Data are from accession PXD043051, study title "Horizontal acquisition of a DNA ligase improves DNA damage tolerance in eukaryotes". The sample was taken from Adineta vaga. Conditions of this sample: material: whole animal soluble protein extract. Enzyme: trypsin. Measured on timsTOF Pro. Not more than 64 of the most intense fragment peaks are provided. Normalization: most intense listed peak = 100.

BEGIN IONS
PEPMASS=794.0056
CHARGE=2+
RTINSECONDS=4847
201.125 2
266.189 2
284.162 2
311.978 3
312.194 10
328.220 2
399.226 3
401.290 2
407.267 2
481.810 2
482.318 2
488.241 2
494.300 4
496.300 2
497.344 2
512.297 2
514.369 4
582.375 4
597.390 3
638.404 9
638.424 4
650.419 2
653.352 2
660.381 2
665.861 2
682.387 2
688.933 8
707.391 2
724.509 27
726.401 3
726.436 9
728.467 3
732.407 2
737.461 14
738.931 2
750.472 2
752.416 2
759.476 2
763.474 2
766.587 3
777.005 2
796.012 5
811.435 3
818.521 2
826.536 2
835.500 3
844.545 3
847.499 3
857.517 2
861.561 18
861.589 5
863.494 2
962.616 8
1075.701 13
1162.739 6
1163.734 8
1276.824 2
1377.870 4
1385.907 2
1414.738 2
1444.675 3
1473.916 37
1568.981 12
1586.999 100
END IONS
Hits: {"LPTLSLTHPLLLLR": 0.99}
Formula: C75H131N19O18; Error: +3.0 ppm; Backbone bonds with an ion: 10 of 13
Labelled peaks: 1586.999 is prec, 1473.916 is y13, 724.509 is y6, 861.561 is y7, 737.461 is y13(2+), 1075.701 is y9, 312.194 is b3, 638.404 is y11(2+), 726.436 is b7, 688.933 is y12(2+), 962.616 is y8, 1163.734 is y10 M+1, 1162.739 is y10, 494.300 is b5-H2O, 514.369 is y4, 399.226 is int PTLS, 835.500 is a8, 844.545 is y7-NH3, 728.467 is y13-H2O(2+), 401.290 is y3, 497.344 is y4-NH3, 481.810 is y8(2+), 863.494 is b8, 201.125 is int LS, 407.267 is b4-H2O